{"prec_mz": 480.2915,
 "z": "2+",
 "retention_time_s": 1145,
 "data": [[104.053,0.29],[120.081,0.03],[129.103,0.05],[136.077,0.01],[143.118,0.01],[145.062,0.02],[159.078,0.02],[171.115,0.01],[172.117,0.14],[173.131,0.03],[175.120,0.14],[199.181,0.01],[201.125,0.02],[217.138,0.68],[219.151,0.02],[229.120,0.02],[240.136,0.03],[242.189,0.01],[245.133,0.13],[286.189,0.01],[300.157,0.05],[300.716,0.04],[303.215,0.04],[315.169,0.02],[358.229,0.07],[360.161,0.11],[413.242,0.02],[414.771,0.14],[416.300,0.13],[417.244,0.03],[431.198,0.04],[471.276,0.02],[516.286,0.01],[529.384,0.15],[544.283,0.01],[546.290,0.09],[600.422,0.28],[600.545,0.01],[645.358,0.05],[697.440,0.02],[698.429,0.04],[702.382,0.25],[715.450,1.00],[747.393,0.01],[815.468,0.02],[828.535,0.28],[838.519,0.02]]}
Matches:
1) MLDAILKR (confidence 0.99)
Chemical formula: C42H78N12O11S; Intensity explained: 81%; Protein: Nitroreductase family (DEACI_1603, A0A8S0X4P0); Residues: 1-8; Order not shown by the fragments: none
Interpreted peaks: {"175.120": "y1", "303.215": "y2", "416.300": "y3", "529.384": "y4", "600.422": "y5", "300.716": "y5^2", "715.450": "y6", "358.229": "y6^2", "828.535": "y7", "414.771": "y7^2", "245.133": "b2", "360.161": "b3", "431.198": "b4", "544.283": "b5", "286.189": "y2-NH3", "697.440": "y6-H2O", "698.429": "y6-NH3", "217.138": "a2", "516.286": "a5", "201.125": "internal LD-CO", "229.120": "internal LD", "242.189": "internal LK", "300.157": "internal LDA", "413.242": "internal LDAI", "104.053": "Imm-M"}
Probable second peptide in the scan: GSLGVELER [z=2] - b2 145.062, b4 315.169, y3 417.244, y4 546.290, y5 645.358, y6 702.382, y7 815.468

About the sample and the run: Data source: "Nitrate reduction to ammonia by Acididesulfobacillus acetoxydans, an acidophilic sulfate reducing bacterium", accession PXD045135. Organism of origin: Acididesulfobacillus acetoxydans. Recorded for this sample: strain: DSM 29876; material: cells; medium: anoxic basal medium with glycerol and yeast extract; time: mid-exponential phase; treatment: nitrate as electron acceptor (20 mM nitrate). The digesting enzyme was trypsin. These are HCD spectra acquired on Orbitrap Exploris 480.